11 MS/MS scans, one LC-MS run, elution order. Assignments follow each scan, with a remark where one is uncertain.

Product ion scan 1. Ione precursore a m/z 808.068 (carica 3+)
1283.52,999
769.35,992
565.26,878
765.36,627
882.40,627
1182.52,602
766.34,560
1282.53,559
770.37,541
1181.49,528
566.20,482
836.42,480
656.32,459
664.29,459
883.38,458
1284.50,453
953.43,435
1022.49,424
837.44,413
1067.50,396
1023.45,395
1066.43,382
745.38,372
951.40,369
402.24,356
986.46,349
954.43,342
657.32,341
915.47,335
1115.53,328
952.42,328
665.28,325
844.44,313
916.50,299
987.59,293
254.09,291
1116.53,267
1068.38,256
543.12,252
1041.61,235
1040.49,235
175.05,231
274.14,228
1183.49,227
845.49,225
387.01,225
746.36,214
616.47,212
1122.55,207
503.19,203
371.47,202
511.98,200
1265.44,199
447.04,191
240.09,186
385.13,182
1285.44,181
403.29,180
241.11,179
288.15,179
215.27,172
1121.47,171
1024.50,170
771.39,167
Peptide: GGYHQLIIASVTDDDATVYQVR as its M+1 isotope
How sure: about even
Lower-ranked matches: GGYHQLIIASVTDDDATVYQ(+0.98)VR (less likely)
The 1 Da shift has two readings: isotope or deamidation.
Fragment ions for the leading candidate: 175.05 (y(1)) | 274.14 (y(2)) | 385.13 (y(3)-NH3 or b(7)++) | 402.24 (y(3)) | 543.12 (b(5)) | 565.26 (y(4)) | 656.32 (b(6)) | 664.29 (y(5)) | 765.36 (y(6)) | 769.35 (b(7)) | 836.42 (y(7)) | 882.40 (b(8)) | 951.40 (y(8)) | 953.43 (b(9)) | 1022.49 (b(10)-H2O) | 1040.49 (b(10)) | 1066.43 (y(9)) | 1122.55 (b(11)-NH3) | 1181.49 (y(10)) | 1182.52 (y(21)++) | 1282.53 (y(11))

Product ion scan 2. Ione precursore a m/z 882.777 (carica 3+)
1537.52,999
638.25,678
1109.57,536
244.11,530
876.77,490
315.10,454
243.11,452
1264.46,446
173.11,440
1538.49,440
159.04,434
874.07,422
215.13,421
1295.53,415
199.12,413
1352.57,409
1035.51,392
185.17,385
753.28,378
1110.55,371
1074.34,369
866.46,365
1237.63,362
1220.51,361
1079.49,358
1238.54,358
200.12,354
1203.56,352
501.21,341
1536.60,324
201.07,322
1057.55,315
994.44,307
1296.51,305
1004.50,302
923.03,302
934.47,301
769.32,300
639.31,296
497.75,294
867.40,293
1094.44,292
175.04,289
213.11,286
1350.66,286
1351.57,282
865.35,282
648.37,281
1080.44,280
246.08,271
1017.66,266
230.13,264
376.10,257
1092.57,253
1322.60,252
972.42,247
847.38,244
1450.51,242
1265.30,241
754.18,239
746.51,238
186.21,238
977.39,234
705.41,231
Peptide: SINLPRPDNETLWDKLDHYYR as its M+1 isotope
How sure: almost certain
Elemental formula: C119H177N33O36
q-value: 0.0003
Order not fixed by the main ion series: S1-N3, L4-P7, D8-T11
Fragment ions: 159.04 (imm. W) | 173.11 (a(2)) | 175.04 (y(1)) | 315.10 (b(3)) | 497.75 (y(7)++) | 501.21 (y(3)) | 638.25 (y(4)) | 639.31 (y(4) isotope) | 648.37 (y(9)++) | 746.51 (y(11)-H2O++) | 753.28 (y(5)) | 754.18 (y(5) isotope) | 769.32 (b(13)++) | 865.35 (a(8)) | 866.46 (y(6)) | 934.47 (y(14)++) | 977.39 (y(7)-NH3) | 994.44 (y(7)) | 1004.50 (b(17)++) | 1109.57 (y(8) or y(17)++) | 1237.63 (b(11)) | 1295.53 (y(9)) | 1296.51 (y(9) isotope) | 1350.66 (b(12)) | 1351.57 (b(12) isotope) | 1536.60 (b(13))

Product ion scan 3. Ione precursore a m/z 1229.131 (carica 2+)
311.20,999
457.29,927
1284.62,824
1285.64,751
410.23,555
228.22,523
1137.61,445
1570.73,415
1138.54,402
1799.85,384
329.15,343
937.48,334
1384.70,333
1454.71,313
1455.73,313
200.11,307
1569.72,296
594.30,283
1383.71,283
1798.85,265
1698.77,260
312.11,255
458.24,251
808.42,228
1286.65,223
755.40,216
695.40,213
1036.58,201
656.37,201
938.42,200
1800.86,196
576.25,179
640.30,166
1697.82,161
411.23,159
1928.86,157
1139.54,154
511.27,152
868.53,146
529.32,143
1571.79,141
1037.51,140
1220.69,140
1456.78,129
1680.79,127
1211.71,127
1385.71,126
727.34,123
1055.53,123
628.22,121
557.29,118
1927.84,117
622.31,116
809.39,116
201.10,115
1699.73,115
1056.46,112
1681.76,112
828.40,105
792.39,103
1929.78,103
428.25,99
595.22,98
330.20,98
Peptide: NLTVTETQDAVFTVELTHPNVK as its M+1 isotope
How sure: about even
Lower-ranked matches: NLTVTETQ(+0.98)DAVFTVELTHPNVK (less likely)
The 1 Da shift has two readings: isotope or deamidation.
Fragment ions for the leading candidate: 200.11 (a(2)) | 228.22 (b(2) or y(2)-H2O) | 311.20 (b(3)-H2O) | 329.15 (b(3)) | 410.23 (b(4)-H2O) | 428.25 (b(4)) | 457.29 (y(4)) | 458.24 (y(4) isotope) | 511.27 (b(5)-H2O) | 529.32 (b(5)) | 576.25 (y(5)-H2O) | 594.30 (y(5)) | 595.22 (y(5) isotope) | 640.30 (b(6)-H2O) | 695.40 (y(6)) | 808.42 (y(7)) | 809.39 (y(7) isotope) | 937.48 (y(8)) | 938.42 (y(8) isotope) | 1036.58 (y(9)) | 1037.51 (y(9) isotope) | 1055.53 (b(10)-H2O or y(19)-H2O++) | 1137.61 (y(10)) | 1138.54 (y(10) isotope) | 1284.62 (y(11)) | 1285.64 (y(11) isotope) | 1383.71 (y(12)) | 1454.71 (y(13)) | 1455.73 (y(13) isotope) | 1569.72 (y(14)) | 1680.79 (y(15)-NH3) | 1681.76 (y(15)-NH3 isotope) | 1697.82 (y(15)) | 1798.85 (y(16)) | 1927.84 (y(17)) | 1928.86 (y(17) isotope)

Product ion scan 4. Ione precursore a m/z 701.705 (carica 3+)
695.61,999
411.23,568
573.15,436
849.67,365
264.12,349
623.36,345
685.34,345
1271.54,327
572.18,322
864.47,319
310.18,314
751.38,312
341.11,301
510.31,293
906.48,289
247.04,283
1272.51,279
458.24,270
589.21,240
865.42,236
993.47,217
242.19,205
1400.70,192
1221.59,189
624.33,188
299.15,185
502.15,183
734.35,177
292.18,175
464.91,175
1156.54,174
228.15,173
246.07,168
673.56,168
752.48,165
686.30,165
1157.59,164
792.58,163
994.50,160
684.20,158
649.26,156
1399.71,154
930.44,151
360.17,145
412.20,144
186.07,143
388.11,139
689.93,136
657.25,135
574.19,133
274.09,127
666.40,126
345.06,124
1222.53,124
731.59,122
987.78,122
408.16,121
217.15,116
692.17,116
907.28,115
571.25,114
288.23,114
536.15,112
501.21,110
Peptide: QYINAIKDYELQ(+0.98)LVTYK
How sure: about even
Lower-ranked matches: QYIN(+0.98)AIKDYELQLVTYK (less likely)
Too few site-determining ions to place the modification firmly.
Fragment ions for the leading candidate: 264.12 (a(2)) | 274.09 (b(2)-H2O) | 292.18 (b(2) or y(2)-H2O) | 310.18 (y(2)) | 411.23 (y(3)) | 412.20 (y(3) isotope) | 464.91 (b(8)-H2O++) | 501.21 (b(4)-H2O) | 510.31 (y(4)) | 572.18 (b(5)-H2O) | 623.36 (y(5)) | 624.33 (y(5) isotope) | 685.34 (b(6)-H2O) | 695.61 (p-H2O+++) | 734.35 (y(6)-H2O) | 849.67 (y(14)++) | 906.48 (y(15)++) | 1221.59 (b(10)-NH3) | 1222.53 (b(10)-NH3 isotope) | 1400.70 (y(11))

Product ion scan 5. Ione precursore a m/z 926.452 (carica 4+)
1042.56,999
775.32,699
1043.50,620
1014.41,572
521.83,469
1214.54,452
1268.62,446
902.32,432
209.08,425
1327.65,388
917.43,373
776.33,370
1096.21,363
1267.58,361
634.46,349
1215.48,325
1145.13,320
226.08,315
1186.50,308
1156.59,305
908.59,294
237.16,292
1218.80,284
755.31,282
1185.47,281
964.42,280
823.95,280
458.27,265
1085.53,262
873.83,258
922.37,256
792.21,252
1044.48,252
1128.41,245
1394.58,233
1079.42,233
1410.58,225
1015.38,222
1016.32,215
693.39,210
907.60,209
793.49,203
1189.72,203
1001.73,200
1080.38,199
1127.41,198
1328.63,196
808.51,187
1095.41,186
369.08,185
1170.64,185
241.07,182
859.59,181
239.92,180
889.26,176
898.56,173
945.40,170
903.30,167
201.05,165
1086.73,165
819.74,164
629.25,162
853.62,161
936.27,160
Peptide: HVGDLGNVTADKDGVAD(-18.01)VSIEDSVISLSGDHC(+57.02)IIGR
How sure: about even
Lower-ranked matches: HVGDLGNVTADKD(-18.01)GVADVSIEDSVISLSGDHC(+57.02)IIGR (less likely); HVGDLGNVTAD(-18.01)KDGVADVSIEDSVISLSGDHC(+57.02)IIGR (less likely)
Too few site-determining ions to place the modification firmly.
Fragment ions for the leading candidate: 209.08 (a(2)) | 237.16 (b(2)) | 458.27 (y(4)) | 693.39 (b(7)) | 755.31 (y(6)) | 792.21 (b(8)) | 823.95 (b(17)++) | 859.59 (b(26)+++) | 873.83 (b(18)++) | 917.43 (b(19)++) | 945.40 (b(29)+++) | 964.42 (b(10)) | 1014.41 (y(9)) | 1015.38 (y(9) isotope) | 1042.56 (y(30)+++) | 1079.42 (b(11)) | 1080.38 (b(11) isotope) | 1095.41 (b(22)++) | 1127.41 (y(10)) | 1156.59 (y(34)+++) | 1214.54 (y(11)) | 1215.48 (y(11) isotope) | 1327.65 (y(12)) | 1328.63 (y(12) isotope)

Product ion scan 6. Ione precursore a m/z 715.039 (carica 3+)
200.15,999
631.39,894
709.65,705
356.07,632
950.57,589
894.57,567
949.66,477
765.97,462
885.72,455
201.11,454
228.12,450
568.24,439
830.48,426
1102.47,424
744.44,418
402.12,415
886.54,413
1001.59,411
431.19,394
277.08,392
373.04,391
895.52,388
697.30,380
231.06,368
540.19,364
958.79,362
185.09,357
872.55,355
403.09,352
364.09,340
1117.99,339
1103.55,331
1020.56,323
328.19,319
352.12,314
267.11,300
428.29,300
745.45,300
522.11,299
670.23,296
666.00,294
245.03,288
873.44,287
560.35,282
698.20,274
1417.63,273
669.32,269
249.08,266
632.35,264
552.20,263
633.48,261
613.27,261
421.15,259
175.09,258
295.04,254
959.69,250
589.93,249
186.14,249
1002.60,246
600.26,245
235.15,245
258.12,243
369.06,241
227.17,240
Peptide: NLQQEISDLTEQIAEGGK(+14.02)R
How sure: more likely than not
Fragment ions: 175.09 (y(1)) | 200.15 (a(2)) | 228.12 (b(2)) | 328.19 (a(3)) | 356.07 (b(3)) | 431.19 (y(4)) | 552.20 (y(10)++) | 560.35 (y(5)) | 613.27 (b(5)) | 631.39 (y(6)) | 632.35 (y(6) isotope) | 666.00 (y(12)++) | 709.65 (y(13)++) | 744.44 (y(7)) | 765.97 (y(14)++) | 830.48 (y(15)++) | 872.55 (y(8)) | 885.72 (b(16)++) | 894.57 (y(16)++) | 958.79 (y(17)++) | 1001.59 (y(9)) | 1002.60 (y(9) isotope) | 1102.47 (y(10)) | 1103.55 (y(10) isotope) | 1417.63 (y(13))

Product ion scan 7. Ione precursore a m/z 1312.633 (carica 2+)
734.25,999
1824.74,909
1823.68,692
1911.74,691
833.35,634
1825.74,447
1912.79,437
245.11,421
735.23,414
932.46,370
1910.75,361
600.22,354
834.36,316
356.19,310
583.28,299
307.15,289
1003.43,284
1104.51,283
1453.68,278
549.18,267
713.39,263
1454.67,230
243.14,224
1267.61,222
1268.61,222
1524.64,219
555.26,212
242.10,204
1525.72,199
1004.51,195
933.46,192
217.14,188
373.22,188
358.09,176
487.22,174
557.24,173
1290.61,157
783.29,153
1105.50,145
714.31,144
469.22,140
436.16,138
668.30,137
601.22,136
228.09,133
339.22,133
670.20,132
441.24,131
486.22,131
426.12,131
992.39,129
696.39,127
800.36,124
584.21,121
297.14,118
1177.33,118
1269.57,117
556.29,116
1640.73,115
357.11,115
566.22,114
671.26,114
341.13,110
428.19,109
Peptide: LMLQNISPSDAGEYTAVVGQ(+0.98)LEC(+57.02)K
How sure: about even
Lower-ranked matches: LMLQNISPSDAGEYTAVVGQLEC(+57.02)K as its M+1 isotope (less likely)
The 1 Da shift has two readings: isotope or deamidation.
Fragment ions for the leading candidate: 217.14 (a(2)) | 228.09 (b(2)-NH3) | 245.11 (b(2)) | 307.15 (y(2)) | 341.13 (b(3)-NH3) | 358.09 (b(3)) | 436.16 (y(3)) | 469.22 (b(4)-NH3) | 486.22 (b(4)) | 549.18 (y(4)) | 583.28 (b(5)-NH3) | 584.21 (b(5)-NH3 isotope) | 600.22 (b(5)) | 601.22 (b(5) isotope) | 696.39 (b(6)-NH3) | 713.39 (b(6)) | 714.31 (b(6) isotope) | 783.29 (b(7)-NH3) | 800.36 (b(7)) | 933.46 (y(8)) | 1004.51 (y(9)) | 1105.50 (y(10)) | 1268.61 (y(11)) | 1269.57 (y(11) isotope) | 1454.67 (y(13)) | 1525.72 (y(14)) | 1640.73 (y(15)) | 1824.74 (y(17)) | 1825.74 (y(17) isotope) | 1911.74 (y(18)) | 1912.79 (y(18) isotope)

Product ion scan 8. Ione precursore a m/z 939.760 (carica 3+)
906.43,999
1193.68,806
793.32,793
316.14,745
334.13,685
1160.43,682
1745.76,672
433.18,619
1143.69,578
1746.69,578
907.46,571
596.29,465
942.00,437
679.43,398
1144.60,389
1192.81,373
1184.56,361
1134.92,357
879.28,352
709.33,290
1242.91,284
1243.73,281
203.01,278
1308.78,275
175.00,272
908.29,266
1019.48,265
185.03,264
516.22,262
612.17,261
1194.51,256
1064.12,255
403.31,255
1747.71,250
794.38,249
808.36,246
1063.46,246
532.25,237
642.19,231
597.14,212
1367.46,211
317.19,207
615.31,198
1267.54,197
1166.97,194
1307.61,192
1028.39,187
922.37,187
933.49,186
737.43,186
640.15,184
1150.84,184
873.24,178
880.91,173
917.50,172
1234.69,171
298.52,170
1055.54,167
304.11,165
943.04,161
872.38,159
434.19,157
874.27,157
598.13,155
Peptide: DSMVVC(+57.02)WGHPDSD(-18.01)GGSEIINYIVER
How sure: less likely
Lower-ranked matches: DSMVVC(+57.02)WGHPD(-18.01)SDGGSEIINYIVER (less likely); DSMVVC(+57.02)WGHPDS(-18.01)DGGSEIINYIVER (less likely); DSMVVC(+57.02)WGHPDSDGGS(-18.01)EIINYIVER (less likely)
Too few site-determining ions to place the modification firmly.
Fragment ions for the leading candidate: 175.00 (y(1) or a(2)) | 185.03 (b(2)-H2O) | 203.01 (b(2)) | 304.11 (y(2)) | 334.13 (b(3)) | 403.31 (y(3)) | 433.18 (b(4)) | 434.19 (b(4) isotope) | 516.22 (y(4)) | 532.25 (b(5)) | 679.43 (y(5)) | 709.33 (y(19)+++) | 793.32 (y(6)) | 794.38 (y(6) isotope) | 872.38 (y(23)+++) | 873.24 (y(16)++) | 906.43 (y(7)) | 907.46 (y(7) isotope) | 942.00 (y(17)++) | 1019.48 (y(8)) | 1063.46 (y(19)++) | 1143.69 (y(20)++) | 1192.81 (y(21)++) | 1242.91 (y(22)++) | 1745.76 (y(16)) | 1746.69 (y(16) isotope)

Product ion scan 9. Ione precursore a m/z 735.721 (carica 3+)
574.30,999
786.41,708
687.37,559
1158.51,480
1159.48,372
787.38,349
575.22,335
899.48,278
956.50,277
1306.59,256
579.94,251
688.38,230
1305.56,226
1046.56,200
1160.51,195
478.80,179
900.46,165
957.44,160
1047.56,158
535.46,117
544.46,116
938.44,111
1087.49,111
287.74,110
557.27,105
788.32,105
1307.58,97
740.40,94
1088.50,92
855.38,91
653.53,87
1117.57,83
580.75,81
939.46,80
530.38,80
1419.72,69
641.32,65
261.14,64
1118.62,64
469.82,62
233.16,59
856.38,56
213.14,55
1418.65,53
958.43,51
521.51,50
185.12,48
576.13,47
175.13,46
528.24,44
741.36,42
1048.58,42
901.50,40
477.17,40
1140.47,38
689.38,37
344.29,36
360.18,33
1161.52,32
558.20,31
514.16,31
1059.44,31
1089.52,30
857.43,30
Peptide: KGQVDLVDTMAFLVIPNSTR as its M+1 isotope
How sure: more likely than not
Fragment ions: 175.13 (y(1)) | 287.74 (y(5)++) | 344.29 (y(6)++) | 477.17 (y(4)) | 478.80 (b(9)++) | 528.24 (b(5)) | 535.46 (b(10)-H2O++) | 544.46 (b(10)++) | 557.27 (y(5)-NH3) | 558.20 (y(5)-NH3 isotope) | 574.30 (y(5)) | 575.22 (y(5) isotope) | 579.94 (b(11)++) | 641.32 (b(6)) | 653.53 (b(12)++) | 687.37 (y(6)) | 688.38 (y(6) isotope) | 740.40 (b(7)) | 741.36 (b(7) isotope) | 786.41 (y(7)) | 787.38 (y(7) isotope) | 855.38 (b(8)) | 856.38 (b(8) isotope) | 899.48 (y(8)) | 900.46 (y(8) isotope) | 938.44 (b(9)-H2O) | 956.50 (b(9)) | 957.44 (b(9) isotope) | 1046.56 (y(9)) | 1047.56 (y(9) isotope) | 1087.49 (b(10)) | 1088.50 (b(10) isotope) | 1117.57 (y(10)) | 1118.62 (y(10) isotope) | 1140.47 (b(11)-H2O) | 1158.51 (b(11)) | 1159.48 (b(11) isotope) | 1305.56 (b(12)) | 1418.65 (b(13))

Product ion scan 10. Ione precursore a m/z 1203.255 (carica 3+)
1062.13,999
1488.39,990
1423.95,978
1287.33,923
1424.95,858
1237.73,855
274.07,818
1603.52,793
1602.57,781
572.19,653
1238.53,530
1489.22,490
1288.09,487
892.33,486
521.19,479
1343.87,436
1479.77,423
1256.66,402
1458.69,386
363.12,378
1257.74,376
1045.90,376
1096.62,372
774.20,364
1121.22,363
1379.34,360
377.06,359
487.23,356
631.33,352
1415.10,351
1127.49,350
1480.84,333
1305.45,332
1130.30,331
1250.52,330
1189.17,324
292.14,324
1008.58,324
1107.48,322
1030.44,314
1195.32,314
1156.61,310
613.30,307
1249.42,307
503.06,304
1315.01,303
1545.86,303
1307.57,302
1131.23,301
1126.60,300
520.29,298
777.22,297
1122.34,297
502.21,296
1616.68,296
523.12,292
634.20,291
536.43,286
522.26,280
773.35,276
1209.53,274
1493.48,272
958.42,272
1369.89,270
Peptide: GSFIDLEC(+57.02)IVAGSHPISIQWFKDDQ(+0.98)EISASEK
How sure: more likely than not
Lower-ranked matches: GSFIDLEC(+57.02)IVAGSHPISIQ(+0.98)WFKDDQEISASEK (less likely)
Too few site-determining ions to place the modification firmly.
Fragment ions for the leading candidate: 292.14 (b(3)) | 363.12 (y(3)) | 502.21 (b(5)-H2O) | 520.29 (b(5)) | 521.19 (y(5)) | 634.20 (y(6)) | 892.33 (y(8)) | 1130.30 (y(19)++) | 1237.73 (y(22)++) | 1250.52 (y(11)) | 1287.33 (y(23)++) | 1343.87 (y(24)++) | 1423.95 (y(25)++) | 1488.39 (y(26)++) | 1602.57 (y(28)++)

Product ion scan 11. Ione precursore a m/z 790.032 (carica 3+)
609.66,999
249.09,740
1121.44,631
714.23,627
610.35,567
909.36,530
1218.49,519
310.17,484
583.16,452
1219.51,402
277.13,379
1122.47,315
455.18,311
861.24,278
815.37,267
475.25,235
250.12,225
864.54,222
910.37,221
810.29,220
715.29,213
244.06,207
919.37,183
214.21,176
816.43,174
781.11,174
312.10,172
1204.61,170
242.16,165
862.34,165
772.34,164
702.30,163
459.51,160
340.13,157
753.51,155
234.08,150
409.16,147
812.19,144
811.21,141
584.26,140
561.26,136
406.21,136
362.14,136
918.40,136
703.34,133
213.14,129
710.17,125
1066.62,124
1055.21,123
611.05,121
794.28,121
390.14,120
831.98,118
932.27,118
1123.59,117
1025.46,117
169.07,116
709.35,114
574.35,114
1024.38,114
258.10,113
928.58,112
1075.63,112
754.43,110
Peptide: EEVD(-18.01)QMFAAFPPDVTGNLDYK
How sure: about even
Lower-ranked matches: E(-18.01)EVDQMFAAFPPDVTGNLDYK (less likely); EE(-18.01)VDQMFAAFPPDVTGNLDYK (less likely)
Too few site-determining ions to place the modification firmly.
Fragment ions for the leading candidate: 213.14 (y(3)++) | 310.17 (y(2)) | 340.13 (b(3)-H2O) | 455.18 (b(4) or y(8)++) | 561.26 (y(10)++) | 583.16 (b(5)) | 584.26 (b(5) isotope) | 609.66 (y(11)++) | 709.35 (y(6)) | 714.23 (b(6)) | 715.29 (b(6) isotope) | 810.29 (y(7)) | 811.21 (y(7) isotope) | 861.24 (b(7)) | 862.34 (b(7) isotope) | 909.36 (y(8)) | 910.37 (y(8) isotope) | 932.27 (b(8)) | 1024.38 (y(9)) | 1121.44 (y(10)) | 1122.47 (y(10) isotope) | 1218.49 (y(11)) | 1219.51 (y(11) isotope)

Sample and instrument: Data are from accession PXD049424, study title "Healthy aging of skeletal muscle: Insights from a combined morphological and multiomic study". Organism(s): Homo sapiens. Sample conditions: material: skeletal muscle biopsy; clinical group: healthy (no neuromuscular disorder); extract: whole tissue protein lysate, tryptic digest. Protein digestion was performed with trypsin. Precursors were fragmented using HCD; instrument: Orbitrap Fusion Lumos. Fragment masses are of low resolution, good to about 0.5 m/z.